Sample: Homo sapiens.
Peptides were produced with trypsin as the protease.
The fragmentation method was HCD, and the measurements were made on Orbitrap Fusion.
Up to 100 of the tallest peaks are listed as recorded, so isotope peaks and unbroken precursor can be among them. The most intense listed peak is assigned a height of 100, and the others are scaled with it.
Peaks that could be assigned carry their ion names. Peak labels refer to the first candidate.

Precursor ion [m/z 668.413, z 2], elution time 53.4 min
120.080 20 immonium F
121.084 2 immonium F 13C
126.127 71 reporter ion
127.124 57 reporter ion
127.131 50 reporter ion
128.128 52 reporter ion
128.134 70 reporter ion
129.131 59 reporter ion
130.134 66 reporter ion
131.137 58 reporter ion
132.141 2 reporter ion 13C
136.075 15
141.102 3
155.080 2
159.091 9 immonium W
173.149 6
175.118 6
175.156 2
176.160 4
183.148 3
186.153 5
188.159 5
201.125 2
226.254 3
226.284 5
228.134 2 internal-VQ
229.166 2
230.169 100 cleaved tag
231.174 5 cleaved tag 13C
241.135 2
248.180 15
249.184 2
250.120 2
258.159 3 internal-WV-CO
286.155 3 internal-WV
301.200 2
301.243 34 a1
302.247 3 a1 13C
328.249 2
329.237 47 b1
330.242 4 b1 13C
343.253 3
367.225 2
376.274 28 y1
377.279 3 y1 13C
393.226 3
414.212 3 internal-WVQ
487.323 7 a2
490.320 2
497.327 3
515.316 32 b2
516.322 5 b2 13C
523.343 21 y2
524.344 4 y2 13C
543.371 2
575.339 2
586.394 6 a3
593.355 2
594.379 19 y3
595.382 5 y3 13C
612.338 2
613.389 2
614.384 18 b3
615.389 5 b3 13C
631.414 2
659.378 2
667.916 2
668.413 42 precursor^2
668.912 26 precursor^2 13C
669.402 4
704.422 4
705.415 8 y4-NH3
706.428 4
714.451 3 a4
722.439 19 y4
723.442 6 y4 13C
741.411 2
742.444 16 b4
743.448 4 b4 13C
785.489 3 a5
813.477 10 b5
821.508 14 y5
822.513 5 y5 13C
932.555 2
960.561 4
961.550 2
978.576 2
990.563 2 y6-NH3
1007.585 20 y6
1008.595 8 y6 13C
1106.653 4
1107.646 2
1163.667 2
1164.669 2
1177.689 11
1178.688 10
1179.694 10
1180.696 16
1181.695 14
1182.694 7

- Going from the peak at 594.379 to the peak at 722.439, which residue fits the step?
  The observed gap, 128.060, agrees with the residue mass of glutamine (Q), 128.059.

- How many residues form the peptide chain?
  It contains 7 residues.

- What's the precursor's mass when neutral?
  Multiplying (m/z − 1.00728) by 2 gives a neutral mass of 1334.811 Da.

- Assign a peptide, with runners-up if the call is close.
    (+229.16)-VWVQAFK(+229.16): secure, 99%

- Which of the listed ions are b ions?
  b1, b2, b3, b4 and b5.

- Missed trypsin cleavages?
  Missed cleavages: none.

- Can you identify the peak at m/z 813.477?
  The ion b5 gives the peak at m/z 813.477; it corresponds to the first 5 residues (VWVQA), charge 1+.

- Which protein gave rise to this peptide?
  Lysosome-associated membrane glycoprotein 1 (LAMP1, P11279), residues 357 to 363.